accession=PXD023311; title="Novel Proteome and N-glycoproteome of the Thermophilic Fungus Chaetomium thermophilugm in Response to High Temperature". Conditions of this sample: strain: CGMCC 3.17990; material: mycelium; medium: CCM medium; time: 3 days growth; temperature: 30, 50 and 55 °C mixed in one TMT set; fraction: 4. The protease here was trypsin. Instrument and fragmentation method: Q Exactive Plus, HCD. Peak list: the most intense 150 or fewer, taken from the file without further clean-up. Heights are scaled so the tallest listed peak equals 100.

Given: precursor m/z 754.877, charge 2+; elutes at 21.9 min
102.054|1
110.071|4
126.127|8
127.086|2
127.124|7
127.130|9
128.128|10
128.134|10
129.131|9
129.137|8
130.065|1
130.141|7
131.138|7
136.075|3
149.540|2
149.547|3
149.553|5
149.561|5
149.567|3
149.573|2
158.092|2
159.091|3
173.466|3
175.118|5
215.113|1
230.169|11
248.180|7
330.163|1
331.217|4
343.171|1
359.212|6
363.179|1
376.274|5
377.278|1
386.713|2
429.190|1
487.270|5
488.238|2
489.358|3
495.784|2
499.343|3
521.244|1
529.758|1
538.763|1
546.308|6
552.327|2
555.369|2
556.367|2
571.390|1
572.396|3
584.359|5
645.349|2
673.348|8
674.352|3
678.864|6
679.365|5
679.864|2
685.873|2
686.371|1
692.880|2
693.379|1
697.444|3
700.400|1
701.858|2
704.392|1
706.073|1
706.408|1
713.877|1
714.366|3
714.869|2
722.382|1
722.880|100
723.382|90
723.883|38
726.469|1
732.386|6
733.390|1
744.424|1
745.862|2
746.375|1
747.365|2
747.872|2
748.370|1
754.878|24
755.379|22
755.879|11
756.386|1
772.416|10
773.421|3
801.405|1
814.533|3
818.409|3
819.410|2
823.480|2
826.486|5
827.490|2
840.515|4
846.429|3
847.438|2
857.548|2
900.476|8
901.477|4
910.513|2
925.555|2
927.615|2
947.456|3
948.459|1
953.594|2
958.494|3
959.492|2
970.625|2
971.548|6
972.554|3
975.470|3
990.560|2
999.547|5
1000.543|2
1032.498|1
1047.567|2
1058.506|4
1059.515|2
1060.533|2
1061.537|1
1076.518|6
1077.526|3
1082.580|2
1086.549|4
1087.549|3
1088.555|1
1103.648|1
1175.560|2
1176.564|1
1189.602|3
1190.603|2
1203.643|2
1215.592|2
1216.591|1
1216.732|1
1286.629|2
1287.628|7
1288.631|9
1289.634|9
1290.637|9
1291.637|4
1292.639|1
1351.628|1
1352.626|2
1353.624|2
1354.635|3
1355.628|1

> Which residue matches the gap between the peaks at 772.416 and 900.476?
The gap comes to 128.060. The residue that fits is glutamine (Q), residue mass 128.059.

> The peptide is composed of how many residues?
10 amino acid residues.

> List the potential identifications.
* [TMT6plex]-EQWVQVM[Oxidation]MGR 95%

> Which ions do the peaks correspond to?
722.880: p-CH4SO++, 723.382: p-CH4SO++ 13C, 723.883: p-CH4SO++ 13C2, 754.878: p++, 755.379: p++ 13C, 755.879: p++ 13C2, 230.169: whole tag, 128.128: reporter, 772.416: b4, 128.134: reporter, 129.131: reporter, 127.130: reporter, 673.348: b3, 900.476: b5, 129.137: reporter, 126.127: reporter, 127.124: reporter, 130.141: reporter, 131.138: reporter, 971.548: a6, 359.212: b1, 175.118: y1, 487.270: b2, 999.547: b6, 1086.549: y9-CH4SO, 331.217: a1, 901.477: b5 13C, 958.494: y8-CH4SO, 773.421: b4 13C, 674.352: b3 13C, 159.091: W immonium, 1087.549: y9-CH4SO 13C, 972.554: a6 13C, 1000.543: b6 13C, 158.092: y1-NH3, 645.349: a3, 959.492: y8-CH4SO 13C, 1082.580: b7-CH4SO, 744.424: a4, 215.113: y2-NH3, 1088.555: y9-CH4SO 13C2, 756.386: p++ 13C3, 363.179: y3, 102.054: E immonium

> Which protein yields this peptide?
Uncharacterized protein (CTHT_0060200, G0SEZ1, Chaetomium thermophilum), residues 41 to 50.

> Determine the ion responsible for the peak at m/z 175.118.
m/z 175.118 is assigned as y1, that is, the last residue (R), charge 1+.